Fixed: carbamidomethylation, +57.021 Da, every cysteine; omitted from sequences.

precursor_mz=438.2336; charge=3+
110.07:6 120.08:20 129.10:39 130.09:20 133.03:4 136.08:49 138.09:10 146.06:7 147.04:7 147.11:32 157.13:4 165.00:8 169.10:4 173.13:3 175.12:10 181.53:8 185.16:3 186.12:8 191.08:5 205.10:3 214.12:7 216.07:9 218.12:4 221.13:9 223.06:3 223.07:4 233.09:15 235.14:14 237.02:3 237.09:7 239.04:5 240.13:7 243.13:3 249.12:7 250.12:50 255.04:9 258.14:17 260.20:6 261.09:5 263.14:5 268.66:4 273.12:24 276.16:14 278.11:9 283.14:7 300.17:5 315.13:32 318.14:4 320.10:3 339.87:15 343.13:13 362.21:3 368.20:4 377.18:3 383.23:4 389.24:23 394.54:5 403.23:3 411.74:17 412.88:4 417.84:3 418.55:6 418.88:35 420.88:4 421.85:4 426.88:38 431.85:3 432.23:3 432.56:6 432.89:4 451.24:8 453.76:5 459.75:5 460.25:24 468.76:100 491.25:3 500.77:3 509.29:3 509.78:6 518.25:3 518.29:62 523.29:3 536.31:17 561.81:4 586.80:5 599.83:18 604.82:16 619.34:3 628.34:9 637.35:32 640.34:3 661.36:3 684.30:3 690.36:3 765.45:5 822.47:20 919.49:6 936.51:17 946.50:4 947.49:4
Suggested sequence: NYVNGKTFLEK [99%]
PTMs: none
Molecular formula: C60H93N15O18
Calculated monoisotopic mass: 1311.6823 Da
Error: -2.5 ppm
Matched intensity: 61%
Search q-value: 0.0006
Organism: Homo sapiens
Observed mass: 1311.679 Da
Order taken from the database: none
Fragment ions: {"120.08": "imm(F)", "129.10": "y1-H2O", "130.09": "y1-NH3", "136.08": "imm(Y)", "147.11": "y1", "186.12": "internal-GK", "214.12": "internal-VN", "221.13": "internal-TF-CO", "235.14": "internal-YV-CO", "243.13": "internal-LE", "249.12": "internal-TF", "250.12": "a2", "258.14": "y2-H2O", "261.09": "b2-NH3", "263.14": "internal-YV", "268.66": "y4²⁺", "276.16": "y2", "278.11": "b2", "300.17": "internal-NGK", "362.21": "internal-TFL", "377.18": "b3", "383.23": "y6²⁺", "389.24": "y3", "411.74": "y7²⁺", "432.23": "precursor-H2O³⁺", "432.56": "precursor-NH3³⁺", "459.75": "y8-H2O²⁺", "460.25": "y8-NH3²⁺", "468.76": "y8²⁺", "491.25": "internal-TFLE", "509.29": "y9-H2O²⁺", "509.78": "y9-NH3²⁺", "518.29": "y9²⁺", "536.31": "y4", "599.83": "y10²⁺", "619.34": "y5-H2O", "637.35": "y5", "765.45": "y6", "822.47": "y7", "919.49": "y8-NH3", "936.51": "y8"}

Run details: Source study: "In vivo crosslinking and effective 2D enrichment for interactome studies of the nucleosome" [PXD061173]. In terms of species, the sample is from Homo sapiens. Experimental condition: strain: K562; material: whole cells; treatment: in vivo crosslinking with DSBSO; dose: 2 mM DSBSO; extract: DBCO bead affinity enrichment of crosslinked peptides, size exclusion fractionation; fraction: SEC fraction 10. The peptides result from digestion with trypsin. Run on Orbitrap Eclipse, fragmented with HCD.